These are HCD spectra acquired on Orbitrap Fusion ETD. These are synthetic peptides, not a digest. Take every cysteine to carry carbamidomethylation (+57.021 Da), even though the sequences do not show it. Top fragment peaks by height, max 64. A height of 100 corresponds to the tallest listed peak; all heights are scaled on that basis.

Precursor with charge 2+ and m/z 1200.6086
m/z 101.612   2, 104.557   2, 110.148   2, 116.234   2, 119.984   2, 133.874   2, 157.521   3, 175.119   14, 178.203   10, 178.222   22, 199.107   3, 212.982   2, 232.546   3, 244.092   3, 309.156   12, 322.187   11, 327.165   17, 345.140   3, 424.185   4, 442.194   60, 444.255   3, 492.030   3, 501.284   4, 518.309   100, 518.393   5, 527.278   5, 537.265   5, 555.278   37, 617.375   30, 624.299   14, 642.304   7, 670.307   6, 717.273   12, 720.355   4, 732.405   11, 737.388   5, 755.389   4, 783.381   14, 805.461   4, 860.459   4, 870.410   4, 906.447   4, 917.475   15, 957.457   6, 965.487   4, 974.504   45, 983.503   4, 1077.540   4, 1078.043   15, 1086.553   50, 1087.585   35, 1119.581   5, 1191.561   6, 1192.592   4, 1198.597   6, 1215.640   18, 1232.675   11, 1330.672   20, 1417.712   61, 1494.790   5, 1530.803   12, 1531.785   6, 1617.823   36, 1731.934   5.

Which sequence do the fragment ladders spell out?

The neutral mass of the precursor (m/z 1200.6086, 2+) is 2399.203 Da.

y ladder as read from the C-terminus, with water plus a proton (19.018) as the base:
y1 175.119: +156.101 = R
y2 322.187: +147.068 = F
y4 518.309: +196.122 = a mass that would fit P + V
y5 617.375: +99.066 = V
y6 732.405: +115.030 = D
y7 860.459: +128.054 = Q
y8 917.475: +57.016 = G
y9 974.504: +57.029 = G
y10 1087.585: +113.081 = L/I
y11 1215.640: +128.055 = Q
y12 1330.672: +115.032 = D
y13 1417.712: +87.040 = S
y14 1530.803: +113.091 = L/I
y15 1617.823: +87.020 = S
From the final y ion to the whole peptide (MH+): 782.39 = an unassigned stretch

b ladder, starting at 1.007 for a proton, read from the N-terminus:
b 555.278: +554.271 = an unassigned stretch
b 670.307: +115.029 = D
b 783.381: +113.074 = L/I
b 870.410: +87.029 = S
b 983.503: +113.093 = L/I

What the steps support is <gap 554.271>DLSLSDQLGGQDV<gap 196.122>FR; they leave the rest open. I and L are not distinguished.

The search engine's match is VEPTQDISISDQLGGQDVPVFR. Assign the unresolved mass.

554.271: VEPTQ, 554.270 by calculation
196.122: PV, 196.121 by calculation
The peptide's calculated mass is 2399.197 Da.

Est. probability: 0.99
Fragment ions: 175.119 (y1), 199.107 (int(PT)), 244.092 (int(QD)), 309.156 (int(PTQ-H2O)), 322.187 (y2), 327.165 (int(PTQ)), 345.140 (int(TQD)), 442.194 (int(PTQD)), 501.284 (y4-NH3), 518.309 (y4), 527.278 (a5), 537.265 (b5-H2O), 555.278 (b5), 617.375 (y5), 642.304 (a6), 670.307 (b6), 732.405 (y6), 755.389 (a7), 783.381 (b7), 860.459 (y7), 870.410 (b8), 917.475 (y8), 965.487 (b9-H2O), 974.504 (y9), 983.503 (b9), 1077.540 (y20-H2O^2), 1078.043 (y20-NH3^2), 1086.553 (y20^2), 1087.585 (y10), 1215.640 (y11), 1330.672 (y12), 1417.712 (y13), 1530.803 (y14), 1531.785 (y14 13C), 1617.823 (y15)